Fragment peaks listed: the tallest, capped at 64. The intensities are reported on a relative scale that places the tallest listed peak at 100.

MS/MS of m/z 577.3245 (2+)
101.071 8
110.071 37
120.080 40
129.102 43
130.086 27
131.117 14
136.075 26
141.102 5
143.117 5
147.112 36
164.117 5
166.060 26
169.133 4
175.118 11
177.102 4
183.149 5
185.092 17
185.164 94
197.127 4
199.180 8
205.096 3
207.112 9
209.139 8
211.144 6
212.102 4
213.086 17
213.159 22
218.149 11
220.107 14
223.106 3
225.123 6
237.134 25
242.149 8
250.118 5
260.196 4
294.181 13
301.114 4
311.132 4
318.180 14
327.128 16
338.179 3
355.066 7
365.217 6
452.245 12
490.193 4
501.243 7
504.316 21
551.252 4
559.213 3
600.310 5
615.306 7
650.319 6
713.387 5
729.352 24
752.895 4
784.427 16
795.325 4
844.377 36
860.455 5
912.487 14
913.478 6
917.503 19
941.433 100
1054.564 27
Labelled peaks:
  129.102 y1-H2O
  120.080 imm F
  110.071 imm H
  147.112 y1
  130.086 y1-NH3
  1054.564 y9
  237.134 b2
  504.316 y4
  917.503 y8
  294.181 y2
  209.139 a2
  101.071 imm Q
  650.319 b6
  860.455 b8
  301.114 internal-GDQ
Proposed sequence: VHGDQLPLFK - 0.95
Chemical formula: C54H84N14O14
Error: +4.6 ppm
Share of listed intensity explained: 33%
Backbone bonds with an ion: 5 of 9
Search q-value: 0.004
Source protein: mRNA-binding translational repressor (DASC09_052300, A0AAV5QTH6)
Location: 1152-1161
Order not shown by the fragments: G3-L6, P7-L8

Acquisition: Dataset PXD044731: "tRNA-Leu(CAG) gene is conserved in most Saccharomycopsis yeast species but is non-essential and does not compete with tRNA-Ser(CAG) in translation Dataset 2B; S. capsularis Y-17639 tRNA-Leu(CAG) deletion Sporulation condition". The specimen is from Saccharomycopsis capsularis. Cells scraped from YM agar after 24 days; Preomics iST lysis, LysC/trypsin digestion, optional iST fractionation; C18 nanoLC (60 or 180 min gradient) on Q Exactive, data-dependent top-12 HCD. Sample details: strain: NRRL Y-17639; genotype: tRNA-Leu(CAG) deletion; material: cells; treatment: sporulation condition; medium: YM agar; time: 24 days at 25 °C. Digestion was done with trypsin. The mass spectrometer used for acquisition was Q Exactive. Multiply charged fragments may be listed at their singly charged m/z, since the data were charge-deconvoluted.